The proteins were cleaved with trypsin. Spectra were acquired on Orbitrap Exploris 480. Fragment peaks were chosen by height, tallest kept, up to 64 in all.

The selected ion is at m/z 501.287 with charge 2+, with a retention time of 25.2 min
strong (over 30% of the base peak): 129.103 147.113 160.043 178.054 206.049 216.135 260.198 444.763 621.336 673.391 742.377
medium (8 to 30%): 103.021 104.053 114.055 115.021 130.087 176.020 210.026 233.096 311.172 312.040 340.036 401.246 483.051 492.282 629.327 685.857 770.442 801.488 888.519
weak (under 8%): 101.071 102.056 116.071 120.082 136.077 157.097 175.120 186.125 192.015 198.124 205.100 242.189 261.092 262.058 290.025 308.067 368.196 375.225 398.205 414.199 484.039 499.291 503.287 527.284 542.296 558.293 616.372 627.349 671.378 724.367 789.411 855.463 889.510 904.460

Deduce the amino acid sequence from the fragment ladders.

Precursor record: m/z 501.287 | charge 2+ | neutral mass 1000.559 Da.

Reading the y ions from the C-terminus, with water plus a proton (19.018) as the start:
y1 147.113: +128.095 = K
y2 260.198: +113.085 = L/I
y3 375.225: +115.027 = D
y4 503.287: +128.062 = Q
y5 616.372: +113.085 = L/I
y6 673.391: +57.019 = G
y7 801.488: +128.097 = K
y8 888.519: +87.031 = S
From the final y ion to the full peptide (MH+): 113.05 = A with the terminal +42.01

b ladder from the N-terminus, baseline proton = 1.007:
b1 114.055: +113.048 = A with the terminal +42.01
b(n) 499.291: +385.236 = an unassigned stretch
b(n) 627.349: +128.058 = Q
b(n) 742.377: +115.028 = D
b(n) 855.463: +113.086 = L/I
Remaining mass between the last b ion and MH+ - H2O: 128.09 = K

The match is [Acetyl]-ASKGLQDLK (calculated mass 1000.555 Da). Telling L from I takes more than these masses.

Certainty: confident
Matched peaks:
y1	147.11
y2	260.20
y3	375.23
y4	503.29
y5	616.37
y6	673.39
y7	801.49
y7(2+)	401.25
y8	888.52
y8(2+)	444.76
b1	114.06
b5	499.29
b6	627.35
b7	742.38
b8	855.46
y1-18	129.10
y1-17	130.09
y2-18	242.19
b3-18	311.17
b4-18	368.20
b7-18	724.37
precursor-18(2+)	492.28
internal KG	186.13
internal SK-18	198.12
internal SK	216.14
internal GLQD	414.20
Imm-Q	101.07